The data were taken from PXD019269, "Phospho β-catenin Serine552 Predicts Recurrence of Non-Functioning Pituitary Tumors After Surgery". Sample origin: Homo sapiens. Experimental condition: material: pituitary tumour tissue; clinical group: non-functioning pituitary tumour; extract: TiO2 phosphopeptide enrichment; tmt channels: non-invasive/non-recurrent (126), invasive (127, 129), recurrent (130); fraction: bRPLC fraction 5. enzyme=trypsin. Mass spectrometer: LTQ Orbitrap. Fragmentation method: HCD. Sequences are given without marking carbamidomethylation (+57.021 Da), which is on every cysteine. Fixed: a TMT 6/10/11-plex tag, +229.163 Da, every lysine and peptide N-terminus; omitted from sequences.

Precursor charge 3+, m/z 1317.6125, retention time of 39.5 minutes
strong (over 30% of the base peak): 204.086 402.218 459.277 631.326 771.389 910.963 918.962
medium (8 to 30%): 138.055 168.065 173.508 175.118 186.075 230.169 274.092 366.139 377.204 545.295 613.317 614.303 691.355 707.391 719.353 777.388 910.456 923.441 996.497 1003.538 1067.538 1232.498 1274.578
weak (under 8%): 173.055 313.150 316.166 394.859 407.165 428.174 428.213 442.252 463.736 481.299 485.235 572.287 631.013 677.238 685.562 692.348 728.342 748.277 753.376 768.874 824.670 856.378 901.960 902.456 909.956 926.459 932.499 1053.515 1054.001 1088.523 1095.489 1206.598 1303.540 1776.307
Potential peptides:
1. GDP(ox)GFP(ox)GAQGEP(ox)GSQGEPGDP(ox)GLP(ox)GPP(ox)GLSIGDGDQRR 15%
2. GDP(ox)GFP(ox)GAQGEP(ox)GSQGEP(ox)GDPGLP(ox)GPP(ox)GLSIGDGDQRR 15%
Observed mass: 3949.816 Da
Ions assigned for the first candidate:
mz,ion
175.118,y1
230.169,cleaved tag
316.166,y5++
402.218,b2
428.174,internal QGEP(ox)
442.252,y3-NH3
459.277,y3
572.287,b4
613.317,y5-H2O
614.303,y5-NH3
631.326,y5
691.355,a5
692.348,y13++
719.353,b5
728.342,y6-H2O
768.874,y15-NH3++
777.388,y15++
909.956,y18-H2O++
910.456,y18-NH3++
918.962,y18++
1053.515,y21++
1088.523,b9
1274.578,b11